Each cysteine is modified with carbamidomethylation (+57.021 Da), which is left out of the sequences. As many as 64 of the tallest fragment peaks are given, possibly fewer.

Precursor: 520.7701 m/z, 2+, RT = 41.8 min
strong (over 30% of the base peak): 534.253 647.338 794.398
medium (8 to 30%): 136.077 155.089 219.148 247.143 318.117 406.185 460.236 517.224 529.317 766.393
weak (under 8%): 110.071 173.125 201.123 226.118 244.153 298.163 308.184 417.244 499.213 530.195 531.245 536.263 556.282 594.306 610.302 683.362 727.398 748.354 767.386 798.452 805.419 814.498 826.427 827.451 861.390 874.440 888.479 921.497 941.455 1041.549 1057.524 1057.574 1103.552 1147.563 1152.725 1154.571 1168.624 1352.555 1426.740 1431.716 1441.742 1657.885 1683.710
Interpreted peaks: 406.19 y3+ +ACR | 534.25 y4+ +Q | 647.34 y5+ +I | 794.40 y6+ +F | 941.46 y7+ +F | 247.14 b2+ +VF | 318.12 y2-NH3+ | 517.22 y4-NH3+ | 219.15 a2+
Interpretation: VFFIQACR
Match probability: 0.99
Mods: only the fixed ones | Precursor mass error: -1.6 ppm | Share of listed intensity explained: 48% | Observed mass: 1039.526 Da | Stretches of unproven order: A6-R8

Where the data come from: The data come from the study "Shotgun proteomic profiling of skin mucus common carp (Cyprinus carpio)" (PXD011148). In terms of species, the sample is from Cyprinus carpio. The sample: material: skin mucus; treatment: Ichthyophthirius multifiliis exposure by cohabitation; time: 1 day post-exposure; group: exposed 1 day. Proteins were cut into peptides with trypsin. Instrument = TripleTOF 5600.